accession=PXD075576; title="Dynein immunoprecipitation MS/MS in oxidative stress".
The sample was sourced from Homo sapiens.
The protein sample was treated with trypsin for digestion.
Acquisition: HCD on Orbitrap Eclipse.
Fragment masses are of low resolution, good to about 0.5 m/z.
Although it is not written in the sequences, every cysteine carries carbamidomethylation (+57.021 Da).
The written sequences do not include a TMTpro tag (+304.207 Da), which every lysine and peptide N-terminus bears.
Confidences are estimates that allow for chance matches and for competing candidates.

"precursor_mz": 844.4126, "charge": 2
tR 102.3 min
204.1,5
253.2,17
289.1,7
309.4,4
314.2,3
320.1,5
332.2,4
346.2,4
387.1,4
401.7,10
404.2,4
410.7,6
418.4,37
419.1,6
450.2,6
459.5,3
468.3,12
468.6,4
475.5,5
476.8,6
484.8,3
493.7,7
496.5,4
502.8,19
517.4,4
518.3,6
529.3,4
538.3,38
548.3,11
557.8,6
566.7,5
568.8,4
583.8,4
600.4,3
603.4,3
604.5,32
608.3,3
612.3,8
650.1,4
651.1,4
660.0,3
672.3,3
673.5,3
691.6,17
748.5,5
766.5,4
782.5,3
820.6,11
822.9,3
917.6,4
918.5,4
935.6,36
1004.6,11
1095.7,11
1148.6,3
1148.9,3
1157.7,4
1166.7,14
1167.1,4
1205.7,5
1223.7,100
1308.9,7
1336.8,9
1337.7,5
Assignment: IGESEDCAGIVSF
Conf.: 0.99
Mods: only the fixed ones | Molecular formula: C66[13C]7H115N15[15N]2O26S | Theoretical neutral mass: 1686.8095 Da | Intensity explained: 51% | Backbone bonds with an ion: 11 of 12 | Organism: Homo sapiens | Observed mass: 1686.811 Da
Fragment matches:
1223.7 b9
418.4 b1
935.6 b6
604.5 b3
691.6 b4
253.2 y2
1166.7 b8
820.6 b5
1095.7 b7
1336.8 b10
1337.7 b10 iso1
1205.7 b9-H2O
475.5 b2
917.6 b6-H2O
673.5 b4-H2O